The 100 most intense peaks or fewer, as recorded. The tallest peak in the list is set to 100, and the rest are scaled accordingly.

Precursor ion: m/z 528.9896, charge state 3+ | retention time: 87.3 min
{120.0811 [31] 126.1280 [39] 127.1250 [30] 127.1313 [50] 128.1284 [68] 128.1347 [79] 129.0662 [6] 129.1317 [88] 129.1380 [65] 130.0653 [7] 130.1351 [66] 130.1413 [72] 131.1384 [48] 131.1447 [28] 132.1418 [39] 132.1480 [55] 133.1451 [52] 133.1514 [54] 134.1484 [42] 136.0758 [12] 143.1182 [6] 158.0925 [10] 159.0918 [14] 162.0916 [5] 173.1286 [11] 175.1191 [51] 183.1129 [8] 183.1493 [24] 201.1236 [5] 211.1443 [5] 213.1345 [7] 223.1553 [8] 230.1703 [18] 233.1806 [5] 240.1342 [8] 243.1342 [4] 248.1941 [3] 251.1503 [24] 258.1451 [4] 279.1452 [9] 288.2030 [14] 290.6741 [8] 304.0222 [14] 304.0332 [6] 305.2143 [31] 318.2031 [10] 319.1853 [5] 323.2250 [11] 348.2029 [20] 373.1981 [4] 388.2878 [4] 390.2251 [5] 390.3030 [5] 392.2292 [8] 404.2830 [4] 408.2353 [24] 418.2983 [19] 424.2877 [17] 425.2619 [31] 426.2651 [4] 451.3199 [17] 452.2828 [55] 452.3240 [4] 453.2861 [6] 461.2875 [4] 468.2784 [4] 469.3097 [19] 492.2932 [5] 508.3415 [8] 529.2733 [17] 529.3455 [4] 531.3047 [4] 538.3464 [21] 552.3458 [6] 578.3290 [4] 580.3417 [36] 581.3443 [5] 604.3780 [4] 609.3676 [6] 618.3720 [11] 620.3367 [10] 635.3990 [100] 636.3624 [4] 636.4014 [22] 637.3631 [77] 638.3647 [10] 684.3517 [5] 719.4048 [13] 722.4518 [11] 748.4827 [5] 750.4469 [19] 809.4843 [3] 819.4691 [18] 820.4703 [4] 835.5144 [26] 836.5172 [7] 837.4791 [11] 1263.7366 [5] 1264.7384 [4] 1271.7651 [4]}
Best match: (tmtpro)-FQGLSLPIHLR (confidence 99%)
Calculated monoisotopic mass: 1583.9472 Da | Error: -0.2 ppm | Explained intensity: 85% | Bonds covered: 10 of 10 | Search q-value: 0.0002 | Source protein: Mitochondrial ribosomal protein L39 (Mrpl39, A0A8I6A9P7) | Species: Rattus norvegicus | Order not shown by the fragments: none
Fragment assignments:
- 175.1191: y1
- 288.2030: y2
- 425.2619: y3
- 213.1345: y3++
- 538.3464: y4
- 635.3990: y5
- 318.2031: y5++
- 748.4827: y6
- 835.5144: y7
- 452.2828: b1
- 580.3417: b2
- 637.3631: b3
- 750.4469: b4
- 837.4791: b5
- 158.0925: y1-NH3
- 408.2353: y3-NH3
- 618.3720: y5-NH3
- 620.3367: b3-NH3
- 819.4691: b5-H2O
- 424.2877: a1
- 552.3458: a2
- 609.3676: a3
- 722.4518: a4
- 809.4843: a5
- 173.1286: internal LS-CO
- 183.1129: internal LS-H2O
- 183.1493: internal LP-CO
- 201.1236: internal LS
- 211.1443: internal LP
- 223.1553: internal IH-CO
- 240.1342: internal GLS-H2O
- 251.1503: internal IH
- 258.1451: internal GLS
- 348.2029: internal PIH
- 461.2875: internal LPIH
- 120.0811: Imm-F
- 305.2143: whole tag
- 126.1280: tag reporter
- 127.1250: tag reporter
- 127.1313: tag reporter
- 128.1284: tag reporter
- 128.1347: tag reporter
- 129.1317: tag reporter
- 129.1380: tag reporter
- 130.1351: tag reporter
- 130.1413: tag reporter
- 131.1384: tag reporter
- 131.1447: tag reporter
- 132.1418: tag reporter
- 132.1480: tag reporter
- 133.1451: tag reporter
- 133.1514: tag reporter
- 134.1484: tag reporter
- 426.2651: y3 M+1
- 453.2861: b1 M+1
- 581.3443: b2 M+1
- 636.4014: y5 M+1
- 638.3647: b3 M+1
- 820.4703: b5-H2O M+1
- 836.5172: y7 M+1

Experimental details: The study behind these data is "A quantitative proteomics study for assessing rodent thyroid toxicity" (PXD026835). Sample organism: Rattus norvegicus. The sample: strain: Wistar (RjHan:WI), male; material: liver; fraction: 1. The digesting enzyme was trypsin. The spectra come from Q Exactive HF, and fragmentation was by HCD.